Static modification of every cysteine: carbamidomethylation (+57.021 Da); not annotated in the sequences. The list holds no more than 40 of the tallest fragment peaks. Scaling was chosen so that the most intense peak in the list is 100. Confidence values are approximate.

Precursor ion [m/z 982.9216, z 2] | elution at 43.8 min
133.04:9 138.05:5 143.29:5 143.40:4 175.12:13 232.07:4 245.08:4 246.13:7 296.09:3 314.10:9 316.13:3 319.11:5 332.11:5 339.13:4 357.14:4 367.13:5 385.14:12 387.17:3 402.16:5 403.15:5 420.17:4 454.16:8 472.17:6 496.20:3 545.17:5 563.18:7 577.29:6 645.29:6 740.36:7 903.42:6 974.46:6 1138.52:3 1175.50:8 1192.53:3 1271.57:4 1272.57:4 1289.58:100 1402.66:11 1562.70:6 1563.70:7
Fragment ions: 175.12 -> y1; 577.29 -> y5; 740.36 -> y6; 903.42 -> y7; 974.46 -> y8; 1192.53 -> y9; 1289.58 -> y10; 645.29 -> y10(2+); 1402.66 -> y11; 1562.70 -> y12; 245.08 -> b2; 332.11 -> b3; 403.15 -> b4; 563.18 -> b5; 1175.50 -> y9-NH3; 1271.57 -> y10-H2O; 314.10 -> b3-H2O; 385.14 -> b4-H2O; 545.17 -> b5-H2O; 232.07 -> int AC; 316.13 -> int PW[Dioxidation]; 319.11 -> int SAC; 387.17 -> int PW[Dioxidation]A; 133.04 -> C(cam) immonium; 1272.57 -> y10-H2O M+1; 1563.70 -> y12 M+1
Interpretation: EDSACIPW[Dioxidation]AYYSTVDR (0.90)
Explained intensity: 80%; Cleavages seen: 11 of 15; Organism: Mus musculus; Neutral mass: 1963.829 Da; Residues whose order the peaks leave open: E1-D2, S12-D15

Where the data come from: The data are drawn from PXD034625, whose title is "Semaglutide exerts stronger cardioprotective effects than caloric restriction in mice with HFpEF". The sample originates from Mus musculus. Proteins from plasma digested with trypsin, peptides fractionated offline (Dionex Ultimate 3000), separated by Easy-nLC 1200 and measured on Orbitrap Exploris 480 or Q Exactive HF; DDA library runs, DIA for samples. Conditions of this sample: material: blood plasma. Digested with trypsin. Which fragmentation method? HCD.